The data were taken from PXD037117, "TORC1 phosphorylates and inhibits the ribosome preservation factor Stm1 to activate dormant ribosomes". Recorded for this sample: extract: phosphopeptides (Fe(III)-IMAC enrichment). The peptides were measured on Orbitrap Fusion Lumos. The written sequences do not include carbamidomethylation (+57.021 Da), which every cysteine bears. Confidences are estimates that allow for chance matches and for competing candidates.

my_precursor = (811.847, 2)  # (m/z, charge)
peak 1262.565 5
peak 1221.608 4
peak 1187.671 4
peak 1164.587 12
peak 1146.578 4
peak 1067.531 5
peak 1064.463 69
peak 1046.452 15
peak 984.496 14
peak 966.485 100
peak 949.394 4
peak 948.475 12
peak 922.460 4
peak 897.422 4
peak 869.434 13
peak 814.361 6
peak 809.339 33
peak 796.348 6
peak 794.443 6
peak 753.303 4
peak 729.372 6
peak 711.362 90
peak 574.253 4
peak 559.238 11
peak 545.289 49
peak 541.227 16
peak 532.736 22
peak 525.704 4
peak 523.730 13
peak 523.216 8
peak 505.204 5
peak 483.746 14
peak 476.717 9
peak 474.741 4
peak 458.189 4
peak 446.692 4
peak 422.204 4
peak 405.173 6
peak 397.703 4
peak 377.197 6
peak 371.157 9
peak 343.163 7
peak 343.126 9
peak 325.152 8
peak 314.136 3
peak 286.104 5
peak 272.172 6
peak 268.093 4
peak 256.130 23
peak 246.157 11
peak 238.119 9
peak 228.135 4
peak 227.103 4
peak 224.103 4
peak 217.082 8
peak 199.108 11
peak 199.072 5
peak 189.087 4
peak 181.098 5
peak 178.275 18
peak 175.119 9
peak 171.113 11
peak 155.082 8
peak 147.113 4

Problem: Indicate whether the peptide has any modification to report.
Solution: Yes. Present: phosphorylation on S11.

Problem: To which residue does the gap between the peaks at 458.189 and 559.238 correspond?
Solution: The residue matching the gap of 101.049 is threonine (T), residue mass 101.048.

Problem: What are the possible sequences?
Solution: DTSGPTPGTPS[Phospho]PAMAR, 99%

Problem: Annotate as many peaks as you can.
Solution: GP internal 155.082 | PT-28 internal 171.113 | y1 175.119 | PT-18 internal 181.098 | a2 189.087 | b2-18 199.072 | PT internal 199.108 | b2 217.082 | GPT-18 internal 238.119 | y2 246.157 | GPT internal 256.130 | b3-18 286.104 | b4-18 343.126 | TSGP internal 343.163 | y3 377.197 | y8-18^2 446.692 | b5 458.189 | y10-98^2 483.746 | y10-18^2 523.730 | y10^2 532.736 | b6-18 541.227 | y5 545.289 | b6 559.238 | y11-18^2 574.253 | y7-98 711.362 | b9-18 796.348 | y7 809.339 | b9 814.361 | y9-98 869.434 | y9-18 949.394 | y10-98 966.485 | y10-18 1046.452 | y10 1064.463 | y11-98 1067.531 | y12-98 1164.587 | y13-98 1221.608 | y12 1262.565

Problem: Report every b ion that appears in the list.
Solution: b2, b5, b6 and b9.